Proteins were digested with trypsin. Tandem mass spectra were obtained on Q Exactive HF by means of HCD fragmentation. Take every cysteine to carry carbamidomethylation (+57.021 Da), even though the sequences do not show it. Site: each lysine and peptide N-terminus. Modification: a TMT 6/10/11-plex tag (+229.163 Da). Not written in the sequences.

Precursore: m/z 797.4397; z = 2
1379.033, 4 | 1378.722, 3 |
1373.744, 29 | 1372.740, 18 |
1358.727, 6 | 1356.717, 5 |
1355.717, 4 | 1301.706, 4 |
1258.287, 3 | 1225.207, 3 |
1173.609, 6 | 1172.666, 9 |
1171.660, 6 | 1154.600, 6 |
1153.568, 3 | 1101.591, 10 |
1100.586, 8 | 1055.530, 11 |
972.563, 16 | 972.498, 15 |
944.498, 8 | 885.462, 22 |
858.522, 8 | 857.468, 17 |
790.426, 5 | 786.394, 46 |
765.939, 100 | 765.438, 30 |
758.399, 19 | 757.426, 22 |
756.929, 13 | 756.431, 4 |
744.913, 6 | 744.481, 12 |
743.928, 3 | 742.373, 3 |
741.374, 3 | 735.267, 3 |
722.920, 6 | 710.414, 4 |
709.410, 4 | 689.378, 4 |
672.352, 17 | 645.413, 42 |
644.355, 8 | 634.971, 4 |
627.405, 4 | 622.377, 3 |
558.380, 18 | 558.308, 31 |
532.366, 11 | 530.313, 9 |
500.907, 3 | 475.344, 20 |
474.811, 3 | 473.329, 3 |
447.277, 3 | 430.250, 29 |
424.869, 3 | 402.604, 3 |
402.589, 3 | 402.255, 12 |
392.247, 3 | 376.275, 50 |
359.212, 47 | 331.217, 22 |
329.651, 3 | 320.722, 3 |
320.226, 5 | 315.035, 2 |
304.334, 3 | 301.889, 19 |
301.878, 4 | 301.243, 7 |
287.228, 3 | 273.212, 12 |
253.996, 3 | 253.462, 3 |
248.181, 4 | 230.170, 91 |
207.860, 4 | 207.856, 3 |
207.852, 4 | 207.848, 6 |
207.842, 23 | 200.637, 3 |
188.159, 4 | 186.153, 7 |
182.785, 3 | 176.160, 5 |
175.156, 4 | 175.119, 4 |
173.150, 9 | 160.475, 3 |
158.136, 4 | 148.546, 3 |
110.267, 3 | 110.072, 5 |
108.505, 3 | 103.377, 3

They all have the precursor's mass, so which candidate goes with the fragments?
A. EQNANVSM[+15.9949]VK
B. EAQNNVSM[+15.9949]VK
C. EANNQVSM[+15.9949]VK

B, EAQNNVSM[+15.9949]VK. Compare the matched b and y ions: 9 for A, 11 for B and 9 for C.

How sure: 99%
Identified fragments:
- 230.170: tag ion
- 331.217: a1
- 359.212: b1
- 376.275: y1
- 402.255: a2
- 430.250: b2
- 475.344: y2
- 530.313: a3
- 558.308: b3
- 558.380: y3-CH4SO
- 622.377: y3
- 644.355: a4
- 645.413: y4-CH4SO
- 672.352: b4
- 709.410: y4
- 744.481: y5-CH4SO
- 758.399: a5
- 765.438: p-CH4SO²⁺
- 786.394: b5
- 857.468: a6
- 858.522: y6-CH4SO
- 885.462: b6
- 944.498: a7
- 972.498: b7
- 972.563: y7-CH4SO
- 1055.530: b8-CH4SO
- 1154.600: b9-CH4SO
- 1171.660: y9-CH4SO